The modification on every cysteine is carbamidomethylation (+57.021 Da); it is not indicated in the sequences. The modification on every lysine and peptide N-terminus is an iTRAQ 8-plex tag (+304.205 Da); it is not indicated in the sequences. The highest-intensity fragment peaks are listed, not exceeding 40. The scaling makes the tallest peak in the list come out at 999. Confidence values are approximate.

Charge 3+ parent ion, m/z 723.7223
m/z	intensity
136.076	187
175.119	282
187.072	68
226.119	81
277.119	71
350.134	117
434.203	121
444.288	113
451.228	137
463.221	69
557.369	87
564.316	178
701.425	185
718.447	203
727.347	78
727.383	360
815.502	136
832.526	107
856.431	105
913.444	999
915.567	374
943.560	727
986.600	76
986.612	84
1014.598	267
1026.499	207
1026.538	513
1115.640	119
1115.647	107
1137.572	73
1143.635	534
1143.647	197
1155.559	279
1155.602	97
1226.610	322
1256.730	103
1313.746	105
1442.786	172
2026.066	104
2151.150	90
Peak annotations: 175.119 y1, 451.228 y3, 226.119 y3^2, 564.316 y4, 727.383 y5, 856.431 y6, 913.444 y7, 1026.538 y8, 1155.559 y9, 1226.610 y10, 718.447 b4, 815.502 b5, 943.560 b6, 1014.598 b7, 1143.647 b8, 1256.730 b9, 1313.746 b10, 1442.786 b11, 434.203 y3-17, 1137.572 y9-18, 557.369 b2-17, 701.425 b4-17, 915.567 a6, 986.612 a7, 1115.647 a8, 187.072 internal GE, 277.119 internal FE, 350.134 internal GEY, 463.221 internal LGEY, 136.076 immonium Y
Top hit: RLSGPQAELGEYLFER
Est. probability: 99%
Molecular formula: C90[13C]7H153N26[15N]O29; Precursor error: -3.8 ppm; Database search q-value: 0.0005; Measured neutral mass: 2168.145 Da; Order taken from the database: R1-G4, F14-E15

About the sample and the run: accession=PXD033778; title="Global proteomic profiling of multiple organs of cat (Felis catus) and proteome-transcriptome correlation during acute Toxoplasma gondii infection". Origin (species): Felis catus. Sample details: time: 7 days post-infection. Digest: trypsin. Instrument for these spectra: TripleTOF 5600.